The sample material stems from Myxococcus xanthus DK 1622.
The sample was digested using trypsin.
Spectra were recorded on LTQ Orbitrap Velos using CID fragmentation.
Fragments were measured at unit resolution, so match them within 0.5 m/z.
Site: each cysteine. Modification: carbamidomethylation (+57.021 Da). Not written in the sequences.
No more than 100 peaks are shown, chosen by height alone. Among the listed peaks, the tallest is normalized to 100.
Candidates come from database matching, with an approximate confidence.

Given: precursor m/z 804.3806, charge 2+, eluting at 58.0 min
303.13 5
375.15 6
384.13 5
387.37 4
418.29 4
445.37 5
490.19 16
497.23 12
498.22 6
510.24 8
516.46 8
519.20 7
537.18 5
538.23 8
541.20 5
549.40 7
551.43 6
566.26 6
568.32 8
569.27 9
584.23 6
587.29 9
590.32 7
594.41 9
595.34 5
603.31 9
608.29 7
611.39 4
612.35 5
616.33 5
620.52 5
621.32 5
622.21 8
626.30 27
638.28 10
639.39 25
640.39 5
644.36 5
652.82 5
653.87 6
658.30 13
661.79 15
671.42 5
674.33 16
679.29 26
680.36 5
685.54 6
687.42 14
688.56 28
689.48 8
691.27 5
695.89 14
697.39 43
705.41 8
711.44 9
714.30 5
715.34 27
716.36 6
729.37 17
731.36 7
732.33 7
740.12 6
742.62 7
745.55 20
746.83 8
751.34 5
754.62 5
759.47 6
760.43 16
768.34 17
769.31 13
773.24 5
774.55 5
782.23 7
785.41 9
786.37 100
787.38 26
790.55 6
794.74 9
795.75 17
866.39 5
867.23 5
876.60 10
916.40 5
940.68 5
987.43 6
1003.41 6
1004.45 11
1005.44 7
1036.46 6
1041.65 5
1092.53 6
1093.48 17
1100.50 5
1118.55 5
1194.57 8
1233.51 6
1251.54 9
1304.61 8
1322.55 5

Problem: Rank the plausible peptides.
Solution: ITAAGTGCMAAIDAER
Chance of being right: 99%

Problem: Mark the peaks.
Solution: [(375.15, "y3"), (490.19, "y4"), (603.31, "y5"), (674.33, "y6"), (1036.46, "y9"), (1093.48, "y10"), (1194.57, "y11"), (1251.54, "y12"), (626.30, "y12 2+"), (1322.55, "y13"), (661.79, "y13 2+"), (697.39, "y14 2+"), (1118.55, "b12"), (497.23, "b6-H2O"), (714.30, "b8-H2O"), (916.40, "b10-H2O"), (987.43, "b11-H2O"), (1100.50, "b12-H2O")]

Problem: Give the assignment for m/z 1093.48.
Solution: You are looking at y10 at m/z 1093.48, which corresponds to the last 10 residues (GCMAAIDAER), charge 1+.